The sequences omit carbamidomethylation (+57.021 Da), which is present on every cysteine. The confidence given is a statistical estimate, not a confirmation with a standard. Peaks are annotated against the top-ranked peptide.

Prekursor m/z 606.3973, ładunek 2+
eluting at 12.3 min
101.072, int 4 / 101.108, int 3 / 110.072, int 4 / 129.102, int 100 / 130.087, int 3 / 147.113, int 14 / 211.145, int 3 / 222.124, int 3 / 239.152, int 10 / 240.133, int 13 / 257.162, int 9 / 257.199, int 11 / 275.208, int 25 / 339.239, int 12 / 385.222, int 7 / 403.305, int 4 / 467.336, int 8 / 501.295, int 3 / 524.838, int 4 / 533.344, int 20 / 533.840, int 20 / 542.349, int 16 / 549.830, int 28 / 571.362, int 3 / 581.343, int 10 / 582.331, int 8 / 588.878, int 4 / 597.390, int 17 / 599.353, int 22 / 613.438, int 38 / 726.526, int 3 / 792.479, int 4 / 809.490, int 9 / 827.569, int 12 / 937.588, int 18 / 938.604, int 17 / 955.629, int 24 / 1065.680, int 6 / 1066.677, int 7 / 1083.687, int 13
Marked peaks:
ion	m/z
Q immonium	101.07
a(1)	101.11
y(1)-H2O	129.10
y(1)-NH3	130.09
y(1)	147.11
internal IP	211.15
b(2)-H2O	239.15
b(2)-NH3	240.13
b(2)	257.16
y(2)-H2O	257.20
y(2)	275.21
internal PLK	339.24
b(3)	385.22
y(3)	403.31
internal PLKK	467.34
b(9)(2+)	533.34
y(9)-NH3(2+)	533.84
y(9)(2+)	542.35
b(5)-H2O	581.34
b(5)-NH3	582.33
p-H2O(2+)	597.39
b(5)	599.35
y(5)	613.44
y(6)	726.53
b(7)	809.49
y(7)	827.57
b(8)	937.59
y(8)-NH3	938.60
y(8)	955.63
b(9)	1065.68
y(9)-NH3	1066.68
y(9)	1083.69
Top candidate: KQQTIPLKKK (0.99)
Modified residues: none | Precursor mass error: +3.2 ppm | Bond coverage: 8 of 9 | Organism: Homo sapiens | Precursor neutral mass: 1210.780 Da

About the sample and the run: Sample organism: Homo sapiens. Conditions of this sample: strain: SUP-B15; material: cells; extract: HLA class I bound peptides (immunoprecipitation); method: Q Exactive. Peptide fragmentation: HCD.